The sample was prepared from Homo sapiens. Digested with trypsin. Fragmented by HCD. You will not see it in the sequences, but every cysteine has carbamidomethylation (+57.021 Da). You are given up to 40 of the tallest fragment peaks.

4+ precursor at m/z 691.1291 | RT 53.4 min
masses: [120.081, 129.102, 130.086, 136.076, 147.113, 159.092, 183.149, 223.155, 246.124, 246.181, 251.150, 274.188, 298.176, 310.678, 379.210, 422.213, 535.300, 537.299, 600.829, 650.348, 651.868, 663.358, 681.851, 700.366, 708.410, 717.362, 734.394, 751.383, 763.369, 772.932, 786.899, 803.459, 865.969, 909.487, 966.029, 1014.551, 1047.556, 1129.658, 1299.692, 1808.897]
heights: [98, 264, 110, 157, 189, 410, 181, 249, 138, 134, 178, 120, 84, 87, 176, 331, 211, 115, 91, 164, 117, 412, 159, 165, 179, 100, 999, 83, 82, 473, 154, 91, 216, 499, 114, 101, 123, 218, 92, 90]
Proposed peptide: [Carbamyl]-LQHIQAPLSWELVRPHIYGYAVK, probability 99%
Theoretical neutral mass: 2760.4864 Da; Bonds covered: 16 of 22; Source protein: Thiol S-methyltransferase TMT1A (TMT1A, Q9H8H3); Position in protein: 222-244; Observed mass: 2760.487 Da; Order taken from the database: L1-H3, V13-R14, P15-H16, G19-A21
Labelled peaks:
| m/z | ion |
|---|---|
| 147.113 | y1 |
| 246.181 | y2 |
| 537.299 | y5 |
| 700.366 | y6 |
| 1047.556 | y9 |
| 651.868 | y11++ |
| 708.410 | y12++ |
| 772.932 | y13++ |
| 865.969 | y14++ |
| 909.487 | y15++ |
| 966.029 | y16++ |
| 1014.551 | y17++ |
| 422.213 | b3 |
| 535.300 | b4 |
| 663.358 | b5 |
| 734.394 | b6 |
| 650.348 | b16+++ |
| 130.086 | y1-NH3 |
| 717.362 | b6-NH3 |
| 1299.692 | b22-NH3++ |
| 129.102 | a1 |
| 223.155 | internal-HI-CO |
| 251.150 | internal-HI |
| 298.176 | internal-PLS |
| 379.210 | internal-QHI |
| 136.076 | imm(Y) |
| 159.092 | imm(W) |